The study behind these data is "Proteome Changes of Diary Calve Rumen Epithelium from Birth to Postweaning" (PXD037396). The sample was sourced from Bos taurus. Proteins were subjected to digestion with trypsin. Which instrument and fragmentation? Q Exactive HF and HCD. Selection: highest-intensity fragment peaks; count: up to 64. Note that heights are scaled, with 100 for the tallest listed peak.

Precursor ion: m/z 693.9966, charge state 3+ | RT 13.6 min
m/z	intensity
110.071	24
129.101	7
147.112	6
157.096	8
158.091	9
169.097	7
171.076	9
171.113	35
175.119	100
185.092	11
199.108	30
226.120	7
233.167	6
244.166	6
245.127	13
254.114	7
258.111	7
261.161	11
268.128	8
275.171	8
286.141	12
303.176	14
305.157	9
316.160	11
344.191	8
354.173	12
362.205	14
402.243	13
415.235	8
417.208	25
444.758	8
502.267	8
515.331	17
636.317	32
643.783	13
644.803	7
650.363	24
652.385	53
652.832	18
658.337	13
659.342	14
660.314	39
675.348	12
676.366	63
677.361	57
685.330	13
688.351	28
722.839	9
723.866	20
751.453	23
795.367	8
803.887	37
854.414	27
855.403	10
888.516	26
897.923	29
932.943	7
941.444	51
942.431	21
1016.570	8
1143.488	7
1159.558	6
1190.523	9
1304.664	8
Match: TPSSTC(cam)AAC(cam)QQHVHLVQR (0.99)
Calculated monoisotopic mass: 2078.9738 Da; Error: -2.8 ppm; Intensity explained: 57%; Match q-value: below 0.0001; Taxon: Bos taurus; Measured neutral mass: 2078.968 Da; Residues whose order the peaks leave open: C9-Q10
Labelled peaks: 175.119 = y1, 303.176 = y2, 402.243 = y3, 515.331 = y4, 652.385 = y5, 751.453 = y6, 888.516 = y7, 444.758 = y7++, 1016.570 = y8, 1304.664 = y10, 652.832 = y10++, 688.351 = y11++, 723.866 = y12++, 803.887 = y13++, 854.414 = y14++, 897.923 = y15++, 941.444 = y16++, 660.314 = y17+++, 199.108 = b2, 286.141 = b3, 158.091 = y1-NH3, 795.367 = y13-NH3++, 932.943 = y16-NH3++, 268.128 = b3-H2O, 171.113 = a2, 157.096 = internal PS-CO, 185.092 = internal PS, 110.071 = imm H